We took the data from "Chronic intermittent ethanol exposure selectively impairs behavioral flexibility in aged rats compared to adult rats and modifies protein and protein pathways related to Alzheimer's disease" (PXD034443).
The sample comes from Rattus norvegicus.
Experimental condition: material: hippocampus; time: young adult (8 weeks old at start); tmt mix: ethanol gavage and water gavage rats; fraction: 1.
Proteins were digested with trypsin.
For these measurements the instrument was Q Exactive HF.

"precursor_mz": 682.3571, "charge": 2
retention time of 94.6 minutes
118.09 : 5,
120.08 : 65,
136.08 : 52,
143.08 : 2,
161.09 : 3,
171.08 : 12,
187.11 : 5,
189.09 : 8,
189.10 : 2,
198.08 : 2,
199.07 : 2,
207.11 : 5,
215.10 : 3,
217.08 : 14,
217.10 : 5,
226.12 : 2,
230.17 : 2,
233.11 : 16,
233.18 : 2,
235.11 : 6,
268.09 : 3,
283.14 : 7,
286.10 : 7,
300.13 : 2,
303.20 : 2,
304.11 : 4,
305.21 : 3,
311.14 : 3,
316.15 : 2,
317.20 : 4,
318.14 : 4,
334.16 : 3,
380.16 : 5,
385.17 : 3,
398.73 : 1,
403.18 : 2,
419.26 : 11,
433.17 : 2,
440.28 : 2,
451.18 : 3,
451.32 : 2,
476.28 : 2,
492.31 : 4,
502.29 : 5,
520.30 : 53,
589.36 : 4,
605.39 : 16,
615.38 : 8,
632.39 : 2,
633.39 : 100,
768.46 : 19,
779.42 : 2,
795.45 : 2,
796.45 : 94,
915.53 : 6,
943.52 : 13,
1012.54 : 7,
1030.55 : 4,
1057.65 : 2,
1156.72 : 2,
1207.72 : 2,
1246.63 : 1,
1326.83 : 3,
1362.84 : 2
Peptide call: [TMTpro]-NTLYFSTDV
Confidence: 99%
Monoisotopic mass: 1362.6992 Da | Mass error: +0.3 ppm | Share of listed intensity explained: 89% | Backbone bonds with an ion: 8 of 8 | Protein match: Active breakpoint cluster region-related protein (Abr, A0A0G2JTR4) | Location: 851-859
Peaks accounted for:
118.09 → y_1 +V
233.11 → y_2 +D
334.16 → y_3 +T
419.26 → b_1 +[TMTpro]-N
520.30 → b_2 +T
633.39 → b_3 +L
796.45 → b_4 +Y
943.52 → b_5 +F
1030.55 → b_6 +S
1246.63 → b_8 +TD
215.10 → y_2-H2O
316.15 → y_3-H2O
403.18 → y_4-H2O
502.29 → b_2-H2O
615.38 → b_3-H2O
779.42 → b_4-NH3
1012.54 → b_6-H2O
492.31 → a_2
605.39 → a_3
768.46 → a_4
915.53 → a_5
161.09 → ST-CO internal
171.08 → ST-H2O internal
189.09 → ST internal
199.07 → TD-H2O internal
207.11 → FS-CO internal
217.08 → TD internal
217.10 → FS-H2O internal
235.11 → FS internal
283.14 → YF-CO internal
286.10 → STD-H2O internal
304.11 → STD internal
311.14 → YF internal
451.18 → FSTD internal
120.08 → immonium F
136.08 → immonium Y
305.21 → tag ion